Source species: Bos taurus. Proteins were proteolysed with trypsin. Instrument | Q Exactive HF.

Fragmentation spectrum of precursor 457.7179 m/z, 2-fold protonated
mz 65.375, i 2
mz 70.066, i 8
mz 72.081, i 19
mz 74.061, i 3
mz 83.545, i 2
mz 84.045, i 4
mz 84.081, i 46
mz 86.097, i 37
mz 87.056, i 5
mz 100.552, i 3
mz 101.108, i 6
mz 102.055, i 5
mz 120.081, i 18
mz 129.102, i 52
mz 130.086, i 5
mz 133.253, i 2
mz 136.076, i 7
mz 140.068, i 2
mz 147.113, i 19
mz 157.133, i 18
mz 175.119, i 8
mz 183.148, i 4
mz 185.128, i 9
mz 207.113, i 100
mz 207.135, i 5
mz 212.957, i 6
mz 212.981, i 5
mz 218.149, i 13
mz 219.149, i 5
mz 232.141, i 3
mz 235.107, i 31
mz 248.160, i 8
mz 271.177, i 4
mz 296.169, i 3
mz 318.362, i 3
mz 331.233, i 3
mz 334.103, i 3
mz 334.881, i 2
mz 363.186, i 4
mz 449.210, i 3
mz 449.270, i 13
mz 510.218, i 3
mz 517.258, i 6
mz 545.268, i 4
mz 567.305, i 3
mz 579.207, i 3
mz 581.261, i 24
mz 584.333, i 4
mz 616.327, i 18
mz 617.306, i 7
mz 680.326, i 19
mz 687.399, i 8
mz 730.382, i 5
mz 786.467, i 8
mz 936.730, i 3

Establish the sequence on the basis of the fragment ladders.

For precursor m/z 457.7179 and charge 2+: neutral mass 913.421 Da.

Series: y; read from: C-terminus; start: water plus a proton (19.018):
y1 147.113: +128.095 = K
y2 248.160: +101.047 = T
y3 363.186: +115.026 = D
y4 510.218: +147.032 = M(+15.99)
y5 581.261: +71.043 = A
y6 680.326: +99.065 = V
From the last y ion to the intact peptide (MH+): 234.10 = a gap, perhaps A + Y, or F + S, or H + P

Together the steps give <gap 234.10>VAM[Oxidation]DTK, with each open stretch written as its mass.

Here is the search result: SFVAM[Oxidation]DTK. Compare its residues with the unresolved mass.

- SF: calculated 234.100, observed 234.10
The peptide's calculated mass is 913.422 Da.

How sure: almost certain, 99%
Peaks accounted for: 147.113 [y1], 248.160 [y2], 363.186 [y3], 510.218 [y4], 581.261 [y5], 680.326 [y6], 235.107 [b2], 129.102 [y1-H2O], 130.086 [y1-NH3], 517.258 [y5-CH4SO], 616.327 [y6-CH4SO], 207.113 [a2], 449.210 [p-NH3^2+], 334.103 [internal AM[Oxidation]D], 72.081 [imm V], 74.061 [imm T], 84.081 [imm K-NH3], 101.108 [imm K], 120.081 [imm F]